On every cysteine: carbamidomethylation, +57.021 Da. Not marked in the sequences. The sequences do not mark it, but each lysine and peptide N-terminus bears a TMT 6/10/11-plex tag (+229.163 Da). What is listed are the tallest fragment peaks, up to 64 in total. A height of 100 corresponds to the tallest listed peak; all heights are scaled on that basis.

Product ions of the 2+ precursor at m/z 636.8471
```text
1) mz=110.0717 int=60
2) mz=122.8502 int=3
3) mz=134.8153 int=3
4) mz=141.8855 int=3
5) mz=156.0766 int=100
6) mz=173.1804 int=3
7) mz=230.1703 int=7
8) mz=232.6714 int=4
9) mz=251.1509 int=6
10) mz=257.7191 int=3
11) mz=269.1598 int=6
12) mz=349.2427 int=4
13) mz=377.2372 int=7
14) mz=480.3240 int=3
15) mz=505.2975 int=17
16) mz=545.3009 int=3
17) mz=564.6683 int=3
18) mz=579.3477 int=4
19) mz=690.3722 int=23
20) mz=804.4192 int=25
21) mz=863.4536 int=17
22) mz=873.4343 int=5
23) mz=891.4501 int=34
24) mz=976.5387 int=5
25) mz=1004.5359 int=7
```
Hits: {"FQGQNSLLH": "very high"}
Formula: C54[13C]4H90N15[15N]O16; Monoisotopic mass: 1271.6825 Da; Explained intensity: 91%; Bond coverage: 7 of 8; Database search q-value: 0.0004; Protein match: Isochorismatase domain-containing protein 2 (ISOC2, Q96AB3); Position in protein: 197-205; Organism: Homo sapiens; Precursor neutral mass: 1271.680 Da; Termini: one end was not made by the enzyme; Stretches of unproven order: G3-Q4
Peak assignments:
m/z 110.0717: Imm-H
m/z 156.0766: y1
m/z 230.1703: whole tag
m/z 251.1509: y2-H2O
m/z 269.1598: y2
m/z 349.2427: a1
m/z 377.2372: b1
m/z 505.2975: b2
m/z 690.3722: b4
m/z 804.4192: b5
m/z 863.4536: a6
m/z 873.4343: b6-H2O
m/z 891.4501: b6
m/z 976.5387: a7
m/z 1004.5359: b7

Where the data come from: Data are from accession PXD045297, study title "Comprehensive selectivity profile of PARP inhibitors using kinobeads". The sample is from Homo sapiens. The sample was digested using trypsin.